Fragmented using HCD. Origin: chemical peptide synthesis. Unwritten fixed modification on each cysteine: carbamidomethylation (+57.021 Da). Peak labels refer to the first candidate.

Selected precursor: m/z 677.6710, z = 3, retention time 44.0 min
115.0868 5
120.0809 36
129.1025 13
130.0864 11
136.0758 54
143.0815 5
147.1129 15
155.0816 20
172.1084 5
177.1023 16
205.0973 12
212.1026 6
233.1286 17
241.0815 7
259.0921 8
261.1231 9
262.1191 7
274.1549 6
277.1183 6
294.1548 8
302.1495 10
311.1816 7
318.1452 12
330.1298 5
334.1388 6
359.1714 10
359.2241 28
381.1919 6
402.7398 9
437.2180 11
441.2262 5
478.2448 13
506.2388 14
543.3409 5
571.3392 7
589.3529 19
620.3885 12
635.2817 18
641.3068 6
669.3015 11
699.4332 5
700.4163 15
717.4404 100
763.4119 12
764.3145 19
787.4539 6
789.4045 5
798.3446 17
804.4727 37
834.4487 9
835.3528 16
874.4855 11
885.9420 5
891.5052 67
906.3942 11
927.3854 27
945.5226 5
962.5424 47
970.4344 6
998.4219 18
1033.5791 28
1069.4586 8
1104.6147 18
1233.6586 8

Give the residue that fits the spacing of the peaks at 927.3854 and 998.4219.
With a residue mass of 71.0371, alanine (A) matches the gap of 71.0365.

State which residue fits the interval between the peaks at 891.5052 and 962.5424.
gap=71.0372; residue=alanine (A); residue mass=71.0371

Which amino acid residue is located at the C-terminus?
K, lysine.

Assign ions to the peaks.
115.09 (AA-CO internal), 120.08 (immonium F), 129.10 (y1-H2O), 130.09 (y1-NH3), 136.08 (immonium Y), 143.08 (AA internal), 147.11 (y1), 155.08 (PG internal), 177.10 (GF-CO internal), 205.10 (GF internal), 233.13 (a2), 241.08 (EE-H2O internal), 259.09 (EE internal), 261.12 (b2), 262.12 (GFG internal), 277.12 (FE internal), 302.15 (PGF internal), 311.18 (PGR internal), 318.15 (b3), 330.13 (EEA internal), 334.14 (GFE internal), 359.17 (PGFG internal), 359.22 (y6++), 402.74 (y7++), 506.24 (PGFGF internal), 571.34 (PGRFL internal), 620.39 (y5), 635.28 (PGFGFE internal), 641.31 (a6), 669.30 (b6), 700.42 (y6-NH3), 717.44 (y6), 798.34 (b7), 804.47 (y7), 874.49 (y8-NH3), 885.94 (y17++), 891.51 (y8), 927.39 (b8), 945.52 (y9-NH3), 962.54 (y9), 970.43 (a9), 998.42 (b9), 1033.58 (y10), 1069.46 (b10), 1104.61 (y11), 1233.66 (y12)

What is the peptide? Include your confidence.
YPGFGFEEAAASSPGRFLK
Confidence: firm